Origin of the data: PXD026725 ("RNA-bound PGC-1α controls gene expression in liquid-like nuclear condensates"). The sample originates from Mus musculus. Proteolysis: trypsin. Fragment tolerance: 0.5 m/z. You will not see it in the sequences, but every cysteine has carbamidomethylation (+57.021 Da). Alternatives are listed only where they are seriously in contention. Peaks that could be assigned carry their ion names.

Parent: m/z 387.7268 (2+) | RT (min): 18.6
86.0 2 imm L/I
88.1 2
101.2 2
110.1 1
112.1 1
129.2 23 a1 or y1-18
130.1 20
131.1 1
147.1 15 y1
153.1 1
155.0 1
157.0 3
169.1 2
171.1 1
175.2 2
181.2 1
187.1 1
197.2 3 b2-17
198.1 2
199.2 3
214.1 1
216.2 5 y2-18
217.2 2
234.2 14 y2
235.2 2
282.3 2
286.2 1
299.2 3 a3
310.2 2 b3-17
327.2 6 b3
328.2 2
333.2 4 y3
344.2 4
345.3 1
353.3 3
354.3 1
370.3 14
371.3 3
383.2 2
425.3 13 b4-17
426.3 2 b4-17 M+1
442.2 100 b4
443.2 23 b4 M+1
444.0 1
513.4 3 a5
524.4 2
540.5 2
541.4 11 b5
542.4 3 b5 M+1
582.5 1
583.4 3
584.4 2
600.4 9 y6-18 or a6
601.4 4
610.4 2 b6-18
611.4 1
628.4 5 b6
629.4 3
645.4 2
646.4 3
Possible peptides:
1. RGLDVSK | 99%
Modified residues: none
Monoisotopic mass: 773.4396 Da
Share of listed intensity explained: 70%
Bond coverage: 4 of 6
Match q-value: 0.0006
Order not fixed by the main ion series: R1-L3